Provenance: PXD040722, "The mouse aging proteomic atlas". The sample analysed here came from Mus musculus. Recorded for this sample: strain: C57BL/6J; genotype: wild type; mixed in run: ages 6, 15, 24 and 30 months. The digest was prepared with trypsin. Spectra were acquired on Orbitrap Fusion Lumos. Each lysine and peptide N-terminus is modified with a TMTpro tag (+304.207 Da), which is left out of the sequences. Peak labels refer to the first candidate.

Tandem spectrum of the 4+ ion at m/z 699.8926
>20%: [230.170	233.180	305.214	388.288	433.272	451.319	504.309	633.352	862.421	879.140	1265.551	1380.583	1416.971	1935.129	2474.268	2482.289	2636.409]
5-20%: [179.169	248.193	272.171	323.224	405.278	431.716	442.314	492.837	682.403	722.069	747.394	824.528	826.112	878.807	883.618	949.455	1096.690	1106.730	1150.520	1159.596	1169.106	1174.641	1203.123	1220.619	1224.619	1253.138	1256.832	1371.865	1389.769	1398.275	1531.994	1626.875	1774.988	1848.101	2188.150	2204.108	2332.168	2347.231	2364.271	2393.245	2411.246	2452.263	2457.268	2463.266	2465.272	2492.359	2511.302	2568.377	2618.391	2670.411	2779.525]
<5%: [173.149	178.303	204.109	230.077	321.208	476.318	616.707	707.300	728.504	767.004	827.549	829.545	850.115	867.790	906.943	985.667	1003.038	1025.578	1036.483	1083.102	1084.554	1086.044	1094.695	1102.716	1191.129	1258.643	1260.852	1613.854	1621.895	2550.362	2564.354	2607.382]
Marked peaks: 451.32 (y1), 883.62 (y2), 442.31 (y2++), 492.84 (y3++), 1416.97 (y4), 1531.99 (y5), 1848.10 (y8), 616.71 (y8+++), 1935.13 (y9), 1025.58 (y10++), 722.07 (y11+++), 2364.27 (y13), 433.27 (b1), 504.31 (b2), 633.35 (b3), 747.39 (b4), 862.42 (b5), 949.46 (b6), 1036.48 (b7), 1150.52 (b8), 1265.55 (b9), 1380.58 (b10), 906.94 (b11++), 2347.23 (y13-NH3), 405.28 (a1), 476.32 (a2), 305.21 (whole tag)
First choice: QAENDSSNDDKTKK, probability 99%
Chemical formula: C93[13C]28H202N24[15N]8O41
Precursor error: +0.2 ppm
Bonds covered: 13 of 13
Protein match: Serrate RNA effector molecule homolog (Srrt, Q99MR6)
Measured neutral mass: 2795.541 Da
Stretches of unproven order: none